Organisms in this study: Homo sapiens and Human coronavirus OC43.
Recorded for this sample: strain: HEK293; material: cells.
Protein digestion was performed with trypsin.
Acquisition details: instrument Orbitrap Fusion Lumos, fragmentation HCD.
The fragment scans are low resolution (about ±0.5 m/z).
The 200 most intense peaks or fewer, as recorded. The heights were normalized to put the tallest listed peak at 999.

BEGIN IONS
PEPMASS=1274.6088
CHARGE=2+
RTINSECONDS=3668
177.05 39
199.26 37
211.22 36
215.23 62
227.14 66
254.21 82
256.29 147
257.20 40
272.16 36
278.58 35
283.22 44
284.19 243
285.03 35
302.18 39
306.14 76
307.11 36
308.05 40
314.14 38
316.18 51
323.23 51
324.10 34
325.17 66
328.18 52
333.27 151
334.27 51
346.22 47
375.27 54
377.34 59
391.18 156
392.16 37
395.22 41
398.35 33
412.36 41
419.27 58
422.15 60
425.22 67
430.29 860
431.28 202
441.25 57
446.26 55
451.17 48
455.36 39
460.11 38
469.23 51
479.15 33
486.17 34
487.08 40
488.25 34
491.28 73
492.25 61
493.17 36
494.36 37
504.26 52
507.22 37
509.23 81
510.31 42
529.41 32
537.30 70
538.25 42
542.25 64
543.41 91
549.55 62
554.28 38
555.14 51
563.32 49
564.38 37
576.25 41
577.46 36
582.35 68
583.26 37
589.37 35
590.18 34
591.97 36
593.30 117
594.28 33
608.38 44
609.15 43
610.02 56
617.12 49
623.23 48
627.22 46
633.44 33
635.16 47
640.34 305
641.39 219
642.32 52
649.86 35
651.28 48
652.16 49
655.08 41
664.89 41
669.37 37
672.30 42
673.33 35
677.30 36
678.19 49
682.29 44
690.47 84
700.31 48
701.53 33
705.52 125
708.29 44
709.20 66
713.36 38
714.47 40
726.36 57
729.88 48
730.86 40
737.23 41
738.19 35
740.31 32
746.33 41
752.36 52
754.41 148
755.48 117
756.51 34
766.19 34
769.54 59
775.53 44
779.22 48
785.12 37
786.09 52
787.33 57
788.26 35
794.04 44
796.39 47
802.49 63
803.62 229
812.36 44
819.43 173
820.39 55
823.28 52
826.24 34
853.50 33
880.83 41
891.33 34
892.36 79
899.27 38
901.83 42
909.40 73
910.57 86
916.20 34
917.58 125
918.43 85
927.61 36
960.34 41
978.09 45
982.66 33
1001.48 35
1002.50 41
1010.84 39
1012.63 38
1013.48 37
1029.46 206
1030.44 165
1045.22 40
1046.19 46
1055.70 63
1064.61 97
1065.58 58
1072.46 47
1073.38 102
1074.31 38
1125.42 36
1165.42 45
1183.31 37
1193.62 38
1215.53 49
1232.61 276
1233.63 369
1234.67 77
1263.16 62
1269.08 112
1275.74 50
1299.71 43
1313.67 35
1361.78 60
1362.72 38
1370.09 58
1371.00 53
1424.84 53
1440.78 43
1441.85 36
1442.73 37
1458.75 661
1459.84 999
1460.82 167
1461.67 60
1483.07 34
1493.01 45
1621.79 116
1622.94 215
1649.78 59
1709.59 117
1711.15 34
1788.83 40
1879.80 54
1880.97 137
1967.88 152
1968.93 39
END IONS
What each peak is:
- y2+ +WK, 333.27
- y3+ +P, 430.29
- y4+ +I, 543.41
- y5+ +P, 640.34
- y6+ +N, 754.41
- y7+ +Y, 917.58
- y8+ +F, 1064.61
- y10+ +PA, 1232.61
- y11+ +E, 1361.78
- y12+ +P, 1458.75
- y13+ +Y, 1621.79
- b2+ +LT, 215.23
- b3+ +G, 272.16
- b4+ +F, 419.27
- b5+ +Y, 582.35
- b6+ +S, 669.37
- b7+ +G, 726.36
- y2-NH3+, 316.18
- y12-H2O+, 1440.78
- b3-H2O+, 254.21
- b6-H2O+, 651.28
- b7-H2O+, 708.29
- b8-NH3+, 823.28
- b9-H2O+, 909.40
- b10-H2O+, 1072.46
- b10-NH3+, 1073.38
- a4+, 391.18
- a5+, 554.28
- a8+, 812.36
- y3+ 13C, 431.28
- y7+ 13C, 918.43
- b10-NH3+ 13C, 1074.31
- y11+ 13C, 1362.72
- y12-H2O+ 13C, 1441.85
Best hit: LTGFYSGNSYPEPAFYNPIPWK
Confidence: secure, 99%
Could also be: none found
Modifications: none | Formula: C124H166N26O33 | Calculated mass: 2547.2111 Da | Intensity explained: 29% | Backbone bonds with an ion: 17 of 21 | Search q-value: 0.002 | Species: Homo sapiens | Observed mass: 2547.203 Da